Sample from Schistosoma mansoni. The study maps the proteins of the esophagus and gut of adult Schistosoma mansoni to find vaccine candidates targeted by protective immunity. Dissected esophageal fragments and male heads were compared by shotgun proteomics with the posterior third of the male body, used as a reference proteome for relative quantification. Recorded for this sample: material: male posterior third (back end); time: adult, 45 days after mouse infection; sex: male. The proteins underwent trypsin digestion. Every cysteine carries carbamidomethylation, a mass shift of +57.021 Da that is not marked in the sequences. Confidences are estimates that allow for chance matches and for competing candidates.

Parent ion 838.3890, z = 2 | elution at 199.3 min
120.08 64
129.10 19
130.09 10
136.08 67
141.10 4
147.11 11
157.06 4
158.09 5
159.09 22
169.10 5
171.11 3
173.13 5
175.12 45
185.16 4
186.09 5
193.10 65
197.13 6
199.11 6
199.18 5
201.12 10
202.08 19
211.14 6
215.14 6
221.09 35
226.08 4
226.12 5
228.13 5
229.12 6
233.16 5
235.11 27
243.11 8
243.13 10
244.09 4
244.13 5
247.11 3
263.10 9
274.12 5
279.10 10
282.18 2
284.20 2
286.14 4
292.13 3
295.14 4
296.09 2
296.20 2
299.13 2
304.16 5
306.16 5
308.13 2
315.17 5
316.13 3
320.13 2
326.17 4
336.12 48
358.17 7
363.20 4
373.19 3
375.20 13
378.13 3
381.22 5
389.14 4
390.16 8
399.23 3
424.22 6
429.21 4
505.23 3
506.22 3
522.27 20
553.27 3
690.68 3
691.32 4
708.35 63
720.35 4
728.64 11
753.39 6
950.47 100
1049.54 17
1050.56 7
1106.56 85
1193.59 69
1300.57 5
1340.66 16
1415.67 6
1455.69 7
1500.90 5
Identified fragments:
120.08  immonium F
136.08  immonium Y
158.09  y1-NH3
159.09  immonium W
175.12  y1
193.10  a2
215.14  int. IE-CO
221.09  b2
226.12  int. SGV-H2O
235.11  int. FS
243.13  int. IE
244.13  int. SGV
263.10  int. DF
274.12  int. FSG-H2O
279.10  int. YD
292.13  int. FSG
304.16  y2
308.13  a3
316.13  int. EW
336.12  b3
375.20  y3
429.21  int. IEW
505.23  y4-NH3
522.27  y4
691.32  y5-NH3
708.35  y5
950.47  y7
1049.54  y8
1106.56  y9
1193.59  y10
1340.66  y11
1455.69  y12
Sequence: GYDFSGVIEWFAER 0.99
Modifications: none | Chemical formula: C79H106N18O23 | Error: -2.6 ppm | Intensity explained: 75% | Protein match: Eh domain containing/past-1-related (A0A3Q0KGY0) | Residues: 166-179 | Species: Schistosoma mansoni | Observed mass: 1674.763 Da | Residues whose order the peaks leave open: G1-Y2, I8-E9